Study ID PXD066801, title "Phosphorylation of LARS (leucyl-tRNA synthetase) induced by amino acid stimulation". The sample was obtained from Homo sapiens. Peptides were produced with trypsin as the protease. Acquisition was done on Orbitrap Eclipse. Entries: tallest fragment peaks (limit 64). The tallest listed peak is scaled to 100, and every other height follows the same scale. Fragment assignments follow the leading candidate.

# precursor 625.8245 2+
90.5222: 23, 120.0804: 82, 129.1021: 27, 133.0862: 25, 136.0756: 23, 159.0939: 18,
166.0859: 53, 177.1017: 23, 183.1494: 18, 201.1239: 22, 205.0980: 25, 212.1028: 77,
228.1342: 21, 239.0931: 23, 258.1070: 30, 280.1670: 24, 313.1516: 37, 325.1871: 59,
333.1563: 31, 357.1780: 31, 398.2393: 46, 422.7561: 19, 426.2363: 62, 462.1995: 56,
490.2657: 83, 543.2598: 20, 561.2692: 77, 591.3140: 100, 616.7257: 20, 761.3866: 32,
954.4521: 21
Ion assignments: y1 = 166.0859 | y4 = 490.2657 | y5 = 591.3140 | b2 = 205.0980 | b3 = 333.1563 | b4 = 462.1995 | b5 = 561.2692 | b7 = 761.3866 | b5-H2O = 543.2598 | a2 = 177.1017 | internal-VT = 201.1239 | internal-PN = 212.1028 | internal-NI = 228.1342 | internal-QE = 258.1070 | internal-TPN = 313.1516 | internal-PNI = 325.1871 | internal-QEV = 357.1780 | internal-TPNI = 426.2363 | imm. F = 120.0804
First choice: GFQEVVTPNIF
Chance of being right: 99%
Could also be: nothing close
Error: +0.1 ppm; Cleavages seen: 7 of 10; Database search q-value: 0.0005; Source protein: Threonine--tRNA ligase 1, cytoplasmic (TARS1, P26639); Protein's organism: Homo sapiens; Neutral mass: 1249.634 Da; Termini: one end was not made by the enzyme; Residues the ladder does not order: G1-F2, P8-I10